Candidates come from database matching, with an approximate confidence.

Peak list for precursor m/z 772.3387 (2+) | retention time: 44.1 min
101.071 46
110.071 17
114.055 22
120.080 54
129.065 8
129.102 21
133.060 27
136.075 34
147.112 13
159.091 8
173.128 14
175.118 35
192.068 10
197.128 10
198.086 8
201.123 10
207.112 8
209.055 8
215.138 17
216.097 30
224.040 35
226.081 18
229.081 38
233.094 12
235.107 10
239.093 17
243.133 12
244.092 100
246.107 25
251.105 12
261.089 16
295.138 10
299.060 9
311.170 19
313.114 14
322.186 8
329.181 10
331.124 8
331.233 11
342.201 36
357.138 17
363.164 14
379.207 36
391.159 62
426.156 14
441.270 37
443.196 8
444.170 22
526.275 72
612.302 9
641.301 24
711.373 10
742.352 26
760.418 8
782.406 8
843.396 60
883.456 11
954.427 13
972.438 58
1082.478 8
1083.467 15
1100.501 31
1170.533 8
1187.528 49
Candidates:
1. (ac)-ADQSQETTDFGFR | high, 99%
Formula: C65H94N18O26 | Calculated mass: 1542.6587 Da | Precursor error: +2.7 ppm | Intensity explained: 57% | Bond coverage: 12 of 12 | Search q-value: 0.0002
Fragment annotation: 175.12 is y1, 322.19 is y2, 379.21 is y3, 526.28 is y4, 641.30 is y5, 742.35 is y6, 843.40 is y7, 972.44 is y8, 1100.50 is y9, 1187.53 is y10, 114.06 is b1, 229.08 is b2, 357.14 is b3, 444.17 is b4, 363.16 is y6-NH3++, 954.43 is y8-H2O, 1082.48 is y9-H2O, 1083.47 is y9-NH3, 426.16 is b4-H2O, 198.09 is internal-QS-H2O, 216.10 is internal-QS, 244.09 is internal-DQ, 313.11 is internal-DQS-H2O, 331.12 is internal-DQS, 101.07 is imm Q, 120.08 is imm F

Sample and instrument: The proteins were cleaved with trypsin. The peptides were measured on Q Exactive HF.